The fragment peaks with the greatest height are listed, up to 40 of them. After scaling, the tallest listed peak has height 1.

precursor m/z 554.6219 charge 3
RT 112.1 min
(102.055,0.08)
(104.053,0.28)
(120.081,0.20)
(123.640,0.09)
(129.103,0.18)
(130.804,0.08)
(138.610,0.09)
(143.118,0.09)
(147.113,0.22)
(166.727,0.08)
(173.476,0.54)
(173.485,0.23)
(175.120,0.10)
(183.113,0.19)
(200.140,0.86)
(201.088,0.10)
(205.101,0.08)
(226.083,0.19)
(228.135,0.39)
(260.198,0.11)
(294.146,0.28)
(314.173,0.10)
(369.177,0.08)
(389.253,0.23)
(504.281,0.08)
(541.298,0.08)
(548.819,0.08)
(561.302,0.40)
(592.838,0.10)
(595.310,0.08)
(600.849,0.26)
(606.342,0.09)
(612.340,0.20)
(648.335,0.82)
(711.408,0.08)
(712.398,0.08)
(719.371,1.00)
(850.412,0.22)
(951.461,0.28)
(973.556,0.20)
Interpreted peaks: 175.120 (y1); 389.253 (y3); 504.281 (y4); 561.302 (y5); 648.335 (y6); 719.371 (y7); 850.412 (y8); 951.461 (y9); 228.135 (b2); 541.298 (b5); 612.340 (b6); 711.408 (b7); 595.310 (b6-NH3); 200.140 (a2); 201.088 (int AE); 314.173 (int IAE); 102.055 (Imm-E); 104.053 (Imm-M)
Possible peptides: {"NIAELAVTMASGDLTR": "99%"}
Precursor error: -0.9 ppm
Intensity explained: 60%
Backbone bonds with an ion: 11 of 15
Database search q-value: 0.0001
From protein: Methyl-accepting chemotaxis protein (DVU_1962, Q72AN0)
Organism: Nitratidesulfovibrio vulgaris
Precursor neutral mass: 1660.844 Da

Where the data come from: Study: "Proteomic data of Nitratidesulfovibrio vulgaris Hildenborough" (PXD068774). The specimen is from Nitratidesulfovibrio vulgaris str. Hildenborough. The study examines how the sulfonamide antibiotic sulfamethoxazole (SMX) affects the physiology and proteome of the sulfate-reducing bacterium Nitratidesulfovibrio vulgaris Hildenborough, which transforms SMX anaerobically. Triplicate cultures grown on hydrogen plus acetate with sulfate, with or without 100 µM SMX, and SMX cultures grown with lactate and sulfate were harvested in stationary phase for label-free shotgun proteomics. Sample conditions: strain: Hildenborough DSM 644; material: whole cell pellet; treatment: no sulfamethoxazole; dose: 0 µM; medium: hydrogen, acetate, sulfate; time: day 31, late stationary phase; extract: tryptic digest of crude extract. The digestion used trypsin. Precursors were fragmented using HCD; instrument: Orbitrap Fusion.